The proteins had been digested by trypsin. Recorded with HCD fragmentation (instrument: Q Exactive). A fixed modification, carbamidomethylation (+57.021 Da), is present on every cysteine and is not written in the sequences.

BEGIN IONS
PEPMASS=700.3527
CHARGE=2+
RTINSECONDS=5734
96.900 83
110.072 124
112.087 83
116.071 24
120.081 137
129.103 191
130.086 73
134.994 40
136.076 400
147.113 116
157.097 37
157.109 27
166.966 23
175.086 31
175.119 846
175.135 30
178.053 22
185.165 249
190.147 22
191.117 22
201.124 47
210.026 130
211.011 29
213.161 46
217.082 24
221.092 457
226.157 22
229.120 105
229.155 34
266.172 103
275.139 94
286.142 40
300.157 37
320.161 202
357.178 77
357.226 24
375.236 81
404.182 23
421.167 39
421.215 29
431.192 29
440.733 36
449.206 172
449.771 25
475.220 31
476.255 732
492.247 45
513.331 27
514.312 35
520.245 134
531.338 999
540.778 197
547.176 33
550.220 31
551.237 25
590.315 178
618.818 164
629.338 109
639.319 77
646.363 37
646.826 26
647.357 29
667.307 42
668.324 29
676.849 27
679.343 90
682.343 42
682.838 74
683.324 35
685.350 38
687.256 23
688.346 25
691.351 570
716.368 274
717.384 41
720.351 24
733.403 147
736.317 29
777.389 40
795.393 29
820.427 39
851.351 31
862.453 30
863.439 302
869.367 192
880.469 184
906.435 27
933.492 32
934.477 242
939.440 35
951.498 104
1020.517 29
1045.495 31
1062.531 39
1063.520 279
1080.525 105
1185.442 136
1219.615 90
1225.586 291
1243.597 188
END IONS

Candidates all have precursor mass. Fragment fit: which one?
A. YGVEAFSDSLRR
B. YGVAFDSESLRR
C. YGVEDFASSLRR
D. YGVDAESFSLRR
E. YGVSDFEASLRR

YGVEAFSDSLRR (A). Matched b and y ions per candidate: 19 for A, 11 for B, 13 for C, 10 for D and 10 for E.

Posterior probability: 0.99
Fragment assignments:
- 112.087: R-17 immonium
- 120.081: F immonium
- 129.103: int GV-28
- 136.076: Y immonium
- 157.097: int GV
- 157.109: y1-18
- 175.119: y1
- 201.124: int SL
- 221.092: b2
- 229.120: int VE
- 286.142: int GVE
- 300.157: int VEA
- 320.161: b3
- 357.178: int GVEA
- 357.226: int SLR
- 431.192: b4-18
- 440.733: y7^2+
- 449.206: b4
- 476.255: y8^2+
- 492.247: a5
- 513.331: y4-18
- 514.312: y4-17
- 520.245: b5
- 531.338: y4
- 540.778: y9^2+
- 590.315: y10^2+
- 618.818: y11^2+
- 629.338: y5-17
- 639.319: a6
- 646.363: y5
- 667.307: b6
- 691.351: precursor-18^2+
- 716.368: y6-17
- 733.403: y6
- 736.317: b7-18
- 851.351: b8-18
- 862.453: y7-18
- 863.439: y7-17
- 869.367: b8
- 880.469: y7
- 933.492: y8-18
- 934.477: y8-17
- 951.498: y8
- 1062.531: y9-18
- 1063.520: y9-17
- 1080.525: y9
- 1219.615: y11-17
- 1225.586: b11